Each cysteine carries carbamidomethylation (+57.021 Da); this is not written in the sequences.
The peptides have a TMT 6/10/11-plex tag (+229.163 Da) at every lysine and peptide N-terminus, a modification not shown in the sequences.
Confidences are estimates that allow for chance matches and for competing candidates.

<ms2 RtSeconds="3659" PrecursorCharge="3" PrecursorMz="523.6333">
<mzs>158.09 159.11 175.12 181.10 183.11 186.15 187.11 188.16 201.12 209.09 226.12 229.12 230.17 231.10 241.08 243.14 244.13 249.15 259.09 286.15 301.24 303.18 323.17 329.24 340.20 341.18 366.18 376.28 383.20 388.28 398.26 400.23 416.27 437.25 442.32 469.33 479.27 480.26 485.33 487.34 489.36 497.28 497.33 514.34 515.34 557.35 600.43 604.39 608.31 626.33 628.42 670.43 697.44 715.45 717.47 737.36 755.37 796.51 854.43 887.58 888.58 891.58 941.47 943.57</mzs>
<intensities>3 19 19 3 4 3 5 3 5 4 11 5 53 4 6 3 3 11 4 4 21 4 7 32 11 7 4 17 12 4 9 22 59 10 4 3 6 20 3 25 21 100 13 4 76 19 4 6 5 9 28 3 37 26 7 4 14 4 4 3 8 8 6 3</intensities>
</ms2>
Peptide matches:
1) VSVISVEEPPQR [secure]
Elemental formula: C66[13C]4H118N17[15N]O22
Monoisotopic mass: 1567.8773 Da
Share of listed intensity explained: 82%
Bond coverage: 11 of 11
Source protein: Electron transfer flavoprotein subunit beta (Etfb, Q9DCW4)
Location: 222-233
Species: Mus musculus
Measured neutral mass: 1567.878 Da
Residues the ladder does not order: none
Fragment annotation:
497.28 y4
515.34 b3
416.27 b2
230.17 whole tag
697.44 b5-H2O
329.24 b1
628.42 b4
715.45 b5
487.34 a3
400.23 y3
301.24 a1
480.26 y4-NH3
175.12 y1
159.11 SV-CO internal
755.37 y6
497.33 b3-H2O
383.20 y3-NH3
226.12 PQ internal
249.15 y4++
398.26 b2-H2O
626.33 y5
323.17 PPQ internal
941.47 y8
479.27 y4-H2O
241.08 EE-H2O internal
608.31 y5-H2O
187.11 SV internal
229.12 VE internal
201.12 IS internal
388.28 a2
737.36 y6-H2O
286.15 y2-NH3
259.09 EE internal
303.18 y2
600.43 a4
796.51 b6-H2O
183.11 IS-H2O internal
231.10 EE-CO internal
854.43 y7
158.09 y1-NH3
943.57 b7

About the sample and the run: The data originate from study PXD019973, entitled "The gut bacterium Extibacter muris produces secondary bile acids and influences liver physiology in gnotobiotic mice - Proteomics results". Species sampled: Mus musculus. Sample conditions: material: liver. Peptides were generated by digestion with trypsin. Tandem mass spectra were obtained on Q Exactive HF.